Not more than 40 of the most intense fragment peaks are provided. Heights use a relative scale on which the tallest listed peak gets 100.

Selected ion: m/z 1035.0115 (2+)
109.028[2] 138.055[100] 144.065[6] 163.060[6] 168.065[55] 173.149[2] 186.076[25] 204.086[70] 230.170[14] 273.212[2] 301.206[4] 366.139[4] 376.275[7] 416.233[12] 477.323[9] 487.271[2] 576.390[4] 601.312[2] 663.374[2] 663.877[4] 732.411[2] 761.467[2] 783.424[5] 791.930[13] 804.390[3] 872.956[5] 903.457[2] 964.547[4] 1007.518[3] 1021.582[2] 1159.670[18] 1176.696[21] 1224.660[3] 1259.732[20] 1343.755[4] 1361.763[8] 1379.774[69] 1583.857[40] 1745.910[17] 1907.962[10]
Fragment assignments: 376.275 y1; 477.323 y2; 576.390 y3; 761.467 y5; 301.206 b1; 416.233 b2; 487.271 b3; 601.312 b4; 783.424 b6-H2O; 273.212 a1; 138.055 HexNAc fragment oxonium; 144.065 HexNAc fragment oxonium; 168.065 HexNAc-2H2O oxonium; 186.076 HexNAc-H2O oxonium; 204.086 HexNAc oxonium; 366.139 HexHexNAc oxonium; 791.930 Y2(2+); 872.956 Y3(2+); 1176.696 Y0; 1379.774 Y1; 230.170 whole tag
Proposed sequence: [+229.1629]-ADAN[+892.3172]VTK[+229.1629]
Estimated confidence: 0.90
Lower-ranked matches: none
Mods: a TMT 6/10/11-plex tag on the N-terminus, an N-glycan of composition HexNAc2Hex3 on N4 and a TMT 6/10/11-plex tag on K7
Formula: C79[13C]8H147N13[15N]2O41
Precursor error: -0.2 ppm
Share of listed intensity explained: 74%
Backbone bonds with an ion: 6 of 6
Organism: Nematostella vectensis
Residues the ladder does not order: none

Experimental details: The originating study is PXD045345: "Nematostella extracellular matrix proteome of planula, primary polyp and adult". Sample organism: Nematostella vectensis. The sample: material: decellularized mesoglea (extracellular matrix). The peptides come from proteins digested with trypsin. Instrument used: Q Exactive.